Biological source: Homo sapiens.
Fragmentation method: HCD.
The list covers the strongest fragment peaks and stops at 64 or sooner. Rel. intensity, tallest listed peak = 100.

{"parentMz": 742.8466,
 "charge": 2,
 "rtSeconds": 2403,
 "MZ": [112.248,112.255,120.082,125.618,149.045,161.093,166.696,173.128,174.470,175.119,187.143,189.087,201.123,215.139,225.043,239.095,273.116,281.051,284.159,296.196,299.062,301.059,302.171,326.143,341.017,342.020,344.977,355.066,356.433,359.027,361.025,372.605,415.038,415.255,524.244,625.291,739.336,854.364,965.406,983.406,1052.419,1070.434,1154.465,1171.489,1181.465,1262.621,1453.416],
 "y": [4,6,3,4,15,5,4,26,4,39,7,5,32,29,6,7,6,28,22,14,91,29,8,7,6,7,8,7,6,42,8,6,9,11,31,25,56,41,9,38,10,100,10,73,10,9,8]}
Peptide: LSLTSEDNTSFDR [99%]
Monoisotopic mass: 1483.6791 Da
Error: -0.3 ppm
Explained intensity: 63%
Cleavages seen: 9 of 12
Source protein: Src-like-adapter (SLA, Q13239)
Protein positions: 237-249
Precursor neutral mass: 1483.679 Da
Order not shown by the fragments: L1-S2, S10-D12
Fragment annotation: imm. F (120.082), int(TS-CO) (161.093), a2 (173.128), y1 (175.119), int(LT-CO) (187.143), int(TS) (189.087), b2 (201.123), int(LT) (215.139), y2-NH3 (273.116), int(SLT-H2O) (284.159), b3-H2O (296.196), int(SLT) (302.171), b4 (415.255), y4 (524.244), y5 (625.291), y6 (739.336), y7 (854.364), y8 (983.406), y9-H2O (1052.419), y9 (1070.434), y10-NH3 (1154.465), y10 (1171.489)